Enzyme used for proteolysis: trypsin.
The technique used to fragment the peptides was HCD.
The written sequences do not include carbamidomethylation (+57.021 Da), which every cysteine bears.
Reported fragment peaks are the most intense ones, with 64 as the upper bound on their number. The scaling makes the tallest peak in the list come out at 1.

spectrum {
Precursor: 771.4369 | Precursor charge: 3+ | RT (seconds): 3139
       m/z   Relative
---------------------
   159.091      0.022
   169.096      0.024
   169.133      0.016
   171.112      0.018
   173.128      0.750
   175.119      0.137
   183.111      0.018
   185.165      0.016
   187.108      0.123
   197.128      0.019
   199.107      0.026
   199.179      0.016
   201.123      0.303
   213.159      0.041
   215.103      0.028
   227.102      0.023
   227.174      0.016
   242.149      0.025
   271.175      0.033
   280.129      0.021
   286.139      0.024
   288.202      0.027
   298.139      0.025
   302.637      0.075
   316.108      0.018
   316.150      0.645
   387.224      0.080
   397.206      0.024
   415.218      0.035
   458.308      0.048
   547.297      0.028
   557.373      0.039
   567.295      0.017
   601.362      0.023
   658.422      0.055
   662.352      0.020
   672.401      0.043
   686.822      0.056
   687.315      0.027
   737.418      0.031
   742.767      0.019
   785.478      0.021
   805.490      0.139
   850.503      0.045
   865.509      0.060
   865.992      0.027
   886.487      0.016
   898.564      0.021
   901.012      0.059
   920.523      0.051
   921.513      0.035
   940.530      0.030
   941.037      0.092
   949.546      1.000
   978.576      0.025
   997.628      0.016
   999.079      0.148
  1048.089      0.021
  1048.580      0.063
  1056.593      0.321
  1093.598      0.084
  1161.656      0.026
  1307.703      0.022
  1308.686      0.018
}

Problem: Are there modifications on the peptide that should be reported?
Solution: None to report.

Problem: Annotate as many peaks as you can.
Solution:
175.119: y1 +R
288.202: y2 +L
458.308: y4 +AV
557.373: y5 +V
658.422: y6 +T
805.490: y7 +F
920.523: y8 +D
1048.580: y9 +Q
1161.656: y10 +L
901.012: y16 2+
949.546: y17 2+ +P
999.079: y18 2+ +V
1056.593: y19 2+ +D
201.123: b2 +TV
316.150: b3 +D
415.218: b4 +V
271.175: y2-NH3
941.037: y17-NH3 2+
1048.089: y19-NH3 2+
183.111: b2-H2O
298.139: b3-H2O
397.206: b4-H2O
173.128: a2
387.224: a4
169.096: internal-PA
169.133: internal-VP-CO
171.112: internal-GL
185.165: internal-VL-CO
187.108: internal-VD-CO
197.128: internal-VP
199.179: internal-IL-CO
213.159: internal-VL
215.103: internal-VD
227.174: internal-IL
242.149: internal-LQ

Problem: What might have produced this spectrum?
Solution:
1) TVDVPAGLREILQDFTVAVLR | 0.99

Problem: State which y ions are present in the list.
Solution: y1, y2, y4, y5, y6, y7, y8, y9, y10, y16, y17, y18 and y19.

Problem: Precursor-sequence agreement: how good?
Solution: The calculated m/z equals 771.4373; accordingly, the error equals -0.5 ppm.